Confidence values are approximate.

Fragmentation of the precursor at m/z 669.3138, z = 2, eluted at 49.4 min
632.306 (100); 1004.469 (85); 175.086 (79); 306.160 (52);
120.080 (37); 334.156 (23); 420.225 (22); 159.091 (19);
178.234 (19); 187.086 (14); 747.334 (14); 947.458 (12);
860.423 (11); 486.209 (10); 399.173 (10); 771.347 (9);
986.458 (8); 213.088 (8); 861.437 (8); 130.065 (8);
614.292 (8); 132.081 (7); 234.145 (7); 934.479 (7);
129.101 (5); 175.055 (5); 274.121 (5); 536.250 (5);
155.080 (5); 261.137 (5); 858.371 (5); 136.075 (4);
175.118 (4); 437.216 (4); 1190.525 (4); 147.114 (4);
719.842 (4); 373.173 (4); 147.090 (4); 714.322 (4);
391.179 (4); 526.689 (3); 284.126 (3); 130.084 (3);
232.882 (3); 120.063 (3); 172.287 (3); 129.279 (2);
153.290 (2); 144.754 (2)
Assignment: FWGSLDPDWSK [almost certain, 99%]
PTMs: none
Calculated mass: 1336.6088 Da
Precursor error: +3.2 ppm
Intensity explained: 64%
Protein match: carbonic anhydrase (A0A075WWF4)
Location: 47-57
Order not shown by the fragments: F1-W2, P7-D8
Labelled peaks: 632.31 y5, 1004.47 y9, 306.16 a2, 120.08 immonium F, 334.16 b2, 420.23 y3, 159.09 immonium W, 747.33 y6, 947.46 y8, 860.42 y7, 986.46 y9-H2O, 213.09 int(DP), 614.29 y5-H2O, 234.15 y2, 129.10 y1-H2O, 274.12 int(WS), 147.11 y1, 373.17 int(GSLD), 391.18 b3, 130.08 y1-NH3

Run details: Material from Pyropia haitanensis was analysed. Sample conditions: material: thalli; treatment: hydrated (control). The peptides come from proteins digested with trypsin. Note that the data were acquired on Orbitrap Fusion Lumos with HCD fragmentation.